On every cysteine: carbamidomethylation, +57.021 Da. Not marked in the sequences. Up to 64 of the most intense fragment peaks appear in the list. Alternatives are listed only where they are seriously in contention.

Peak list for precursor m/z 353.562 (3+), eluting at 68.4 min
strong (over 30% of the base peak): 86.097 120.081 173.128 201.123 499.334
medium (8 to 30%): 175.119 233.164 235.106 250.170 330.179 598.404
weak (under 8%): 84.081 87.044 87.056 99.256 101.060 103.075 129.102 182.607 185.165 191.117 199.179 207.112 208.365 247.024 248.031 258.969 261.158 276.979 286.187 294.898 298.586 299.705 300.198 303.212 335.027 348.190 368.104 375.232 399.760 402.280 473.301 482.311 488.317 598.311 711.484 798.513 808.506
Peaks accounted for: y1+ +R 175.119; y2+ +K 303.212; y3+ +V 402.280; y4+ +P 499.334; y4++ 250.170; y5+ +V 598.404; y5++ 299.705; y6+ +I 711.484; y7+ +S 798.513; y7++ 399.760; y8++ +F 473.301; b2+ +LF 261.158; b3+ +S 348.190; y2-NH3+ 286.187; y4-NH3+ 482.311; b3-H2O+ 330.179; a2+ 233.164; SI-CO internal 173.128; SI internal 201.123; FS-CO internal 207.112; FS internal 235.106; immonium K-NH3 84.081; immonium L/I 86.097; immonium F 120.081
Sequence: LFSIVPVKR - very strong
Mods: none
Calculated monoisotopic mass: 1057.6648 Da
Matched intensity: 88%
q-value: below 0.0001
Source protein: succinate dehydrogenase (sdhA, A0ABM5M012)
Location: 31-39

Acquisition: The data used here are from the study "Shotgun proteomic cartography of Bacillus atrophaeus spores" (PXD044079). The sample originates from Bacillus atrophaeus ATCC 9372. Experimental condition: strain: ATCC 9372; material: spores; extract: SDS-PAGE single band, trypsin digest. Peptides were produced with trypsin as the protease. The measurements were made on Q Exactive HF.